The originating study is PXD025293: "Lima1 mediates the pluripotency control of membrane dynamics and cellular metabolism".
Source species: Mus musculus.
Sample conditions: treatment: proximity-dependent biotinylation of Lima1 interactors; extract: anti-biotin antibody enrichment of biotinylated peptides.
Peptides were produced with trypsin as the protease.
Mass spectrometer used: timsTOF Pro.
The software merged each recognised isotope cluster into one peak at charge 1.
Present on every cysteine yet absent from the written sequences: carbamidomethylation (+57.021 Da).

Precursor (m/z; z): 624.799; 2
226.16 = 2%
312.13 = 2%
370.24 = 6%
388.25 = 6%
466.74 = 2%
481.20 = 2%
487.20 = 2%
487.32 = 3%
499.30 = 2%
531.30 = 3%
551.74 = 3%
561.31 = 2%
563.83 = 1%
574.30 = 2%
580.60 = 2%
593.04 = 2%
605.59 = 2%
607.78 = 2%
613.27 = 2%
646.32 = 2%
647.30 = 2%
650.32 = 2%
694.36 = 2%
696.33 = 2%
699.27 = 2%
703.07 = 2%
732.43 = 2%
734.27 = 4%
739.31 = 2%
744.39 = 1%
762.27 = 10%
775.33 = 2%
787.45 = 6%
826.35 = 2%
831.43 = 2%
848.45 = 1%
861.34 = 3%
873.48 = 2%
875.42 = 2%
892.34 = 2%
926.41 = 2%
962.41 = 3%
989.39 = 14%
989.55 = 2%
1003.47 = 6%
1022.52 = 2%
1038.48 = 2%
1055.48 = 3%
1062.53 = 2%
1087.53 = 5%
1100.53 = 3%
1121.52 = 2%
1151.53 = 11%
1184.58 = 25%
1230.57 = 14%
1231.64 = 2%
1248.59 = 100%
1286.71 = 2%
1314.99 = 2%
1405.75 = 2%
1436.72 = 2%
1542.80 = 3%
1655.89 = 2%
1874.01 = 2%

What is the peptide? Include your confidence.
PGCM[+15.9949]YHVQLK
Posterior probability: 98%

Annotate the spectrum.
388.25 [y3], 487.32 [y4], 787.45 [y6], 1151.53 [y9], 762.27 [b6], 861.34 [b7], 989.39 [b8], 551.74 [b9 2+], 370.24 [y3-H2O], 1087.53 [y9-CH4SO], 1038.48 [b9-CH4SO], 734.27 [a6], 1248.59 [prec]

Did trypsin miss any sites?
Missed cleavages: none.

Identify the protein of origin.
BOS complex subunit NOMO1 (Nomo1, Q6GQT9), residues 1002 to 1011.

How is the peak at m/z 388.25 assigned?
The peak at m/z 388.25 comes from y3, that is, the last 3 residues (QLK), charge 1+.